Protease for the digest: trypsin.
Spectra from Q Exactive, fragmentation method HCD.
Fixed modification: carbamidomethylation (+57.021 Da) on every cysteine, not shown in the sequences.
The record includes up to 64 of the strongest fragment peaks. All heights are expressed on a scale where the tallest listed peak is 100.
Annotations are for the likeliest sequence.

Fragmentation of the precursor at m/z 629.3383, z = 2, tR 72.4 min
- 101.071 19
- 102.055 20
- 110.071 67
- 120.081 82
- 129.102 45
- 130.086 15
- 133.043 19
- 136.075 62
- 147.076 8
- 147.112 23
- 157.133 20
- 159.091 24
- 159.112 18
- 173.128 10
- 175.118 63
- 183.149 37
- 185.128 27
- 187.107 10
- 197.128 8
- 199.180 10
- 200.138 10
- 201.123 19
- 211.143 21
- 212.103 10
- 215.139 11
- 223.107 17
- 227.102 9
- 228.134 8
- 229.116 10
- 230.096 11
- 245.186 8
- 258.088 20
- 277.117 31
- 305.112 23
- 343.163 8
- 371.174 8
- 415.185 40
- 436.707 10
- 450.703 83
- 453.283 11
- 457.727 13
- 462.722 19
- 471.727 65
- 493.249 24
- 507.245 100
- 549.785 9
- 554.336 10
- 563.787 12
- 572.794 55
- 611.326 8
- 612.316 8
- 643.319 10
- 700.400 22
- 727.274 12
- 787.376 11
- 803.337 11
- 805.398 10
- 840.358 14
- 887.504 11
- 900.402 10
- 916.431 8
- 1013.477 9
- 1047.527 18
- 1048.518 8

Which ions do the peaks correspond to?
y2 +LL 245.186 | y4 +HA 453.283 | y5 +T 554.336 | y8 +SFV 887.504 | y9 +C 1047.527 | y10++ +P 572.794 | b2 +LP 211.143 | b3 +C 371.174 | b7 805.398 | b8++ +H 471.727 | b9 +A 1013.477 | b9++ 507.245 | b10++ +L 563.787 | b7-H2O 787.376 | b8-H2O++ 462.722 | a2 183.149 | H immonium 110.071 | F immonium 120.081 | C(cam) immonium 133.043

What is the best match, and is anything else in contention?
LPCSFVTHALL
How sure: very high, 99%
Alternative assignments: none

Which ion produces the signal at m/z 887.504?
m/z 887.504 is labelled y8, which refers to the last 8 residues (SFVTHALL), charge 1+.